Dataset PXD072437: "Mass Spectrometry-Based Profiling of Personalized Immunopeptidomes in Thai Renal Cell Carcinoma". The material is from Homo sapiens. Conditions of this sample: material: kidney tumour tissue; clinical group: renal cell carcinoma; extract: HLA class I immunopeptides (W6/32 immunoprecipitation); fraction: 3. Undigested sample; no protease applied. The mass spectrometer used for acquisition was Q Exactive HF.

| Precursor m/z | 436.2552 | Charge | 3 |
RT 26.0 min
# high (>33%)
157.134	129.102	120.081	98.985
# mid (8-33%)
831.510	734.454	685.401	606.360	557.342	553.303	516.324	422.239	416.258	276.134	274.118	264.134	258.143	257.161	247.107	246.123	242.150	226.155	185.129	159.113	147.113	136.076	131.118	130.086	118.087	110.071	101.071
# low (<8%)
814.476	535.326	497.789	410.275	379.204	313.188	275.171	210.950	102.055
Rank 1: ALQYPKAIFQK
Certainty: 99%
PTMs: none | Elemental formula: C63H99N15O15 | Monoisotopic mass: 1305.7445 Da | Matched intensity: 75% | Bond coverage: 9 of 10 | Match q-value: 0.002 | From protein: Serine/threonine-protein kinase SMG1 (SMG1, Q96Q15) | Protein positions: 2648-2658 | Species: Homo sapiens | Observed mass: 1305.744 Da
Fragment matches:
ion	m/z
y1	147.113
y2	275.171
y3	422.239
y4	535.326
y5	606.360
y6	734.454
y7	831.510
y7++	416.258
y8++	497.789
b2	185.129
b3	313.188
y1-H2O	129.102
y1-NH3	130.086
y2-H2O	257.161
y2-NH3	258.143
y7-NH3	814.476
y9-NH3++	553.303
a2	157.134
int PK	226.155
int LQ	242.150
int FQ	276.134
int PKAI	410.275
int PKAIF	557.342
int PKAIFQ	685.401
imm. Q	101.071
imm. F	120.081
imm. Y	136.076